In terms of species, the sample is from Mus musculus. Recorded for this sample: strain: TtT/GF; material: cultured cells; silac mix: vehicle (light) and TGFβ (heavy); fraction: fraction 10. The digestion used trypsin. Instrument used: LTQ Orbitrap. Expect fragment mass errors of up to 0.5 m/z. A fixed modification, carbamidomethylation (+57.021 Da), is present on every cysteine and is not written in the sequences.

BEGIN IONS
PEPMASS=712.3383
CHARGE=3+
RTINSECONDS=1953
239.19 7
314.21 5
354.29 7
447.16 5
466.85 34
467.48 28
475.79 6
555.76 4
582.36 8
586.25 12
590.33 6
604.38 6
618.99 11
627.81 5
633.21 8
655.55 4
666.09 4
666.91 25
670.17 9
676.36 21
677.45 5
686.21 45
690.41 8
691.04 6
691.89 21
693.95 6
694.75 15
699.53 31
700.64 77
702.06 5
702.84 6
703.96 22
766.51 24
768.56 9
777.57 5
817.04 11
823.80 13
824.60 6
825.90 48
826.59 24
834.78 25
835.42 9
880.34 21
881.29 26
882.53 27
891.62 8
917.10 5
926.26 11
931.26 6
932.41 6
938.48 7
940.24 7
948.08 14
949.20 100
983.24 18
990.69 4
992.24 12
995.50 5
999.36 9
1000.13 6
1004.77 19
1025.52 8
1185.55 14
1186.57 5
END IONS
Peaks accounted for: y3 +SNK(+6.02) (354.29), y4 +I (467.48), y5 +D (582.36), y8 +PAM (881.29), y9 +G (938.48), y10 +S (1025.52), y11 +C (1185.55), y13++ +PD (699.53), y14++ +K(+6.02) (766.51), y15++ +D (823.80), y16++ +I (880.34), y17++ +H (949.20), y17+++ (633.21), y18++ +T (999.36), y18+++ (666.91), b2 +HT (239.19), b5 +HID (604.38), b7 +K(+6.02)P (835.42), b8++ +D (475.79), b9++ +C (555.76), b11++ +SG (627.81), b12++ +P (676.36), b14++ +AM (777.57), b15++ +D (834.78), b16++ +I (891.62), b18++ +SN (992.24), b5-H2O (586.25), b10-H2O++ (590.33), b11-H2O++ (618.99), b13-H2O++ (702.84), b14-H2O++ (768.56), b15-H2O++ (825.90), b16-H2O++ (882.53), y11 iso1 (1186.57)
Matches:
#1 HTHIDK(+6.02)PDCSGPAMDISNK(+6.02) 0.99
Chemical formula: C75[13C]12H139N27O31S2
Mass error: -2.0 ppm
Share of listed intensity explained: 58%
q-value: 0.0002
Protein: Transmembrane 9 superfamily member 2 (Tm9sf2, P58021)
Observed mass: 2133.993 Da
Order taken from the database: A13-M14, S17-N18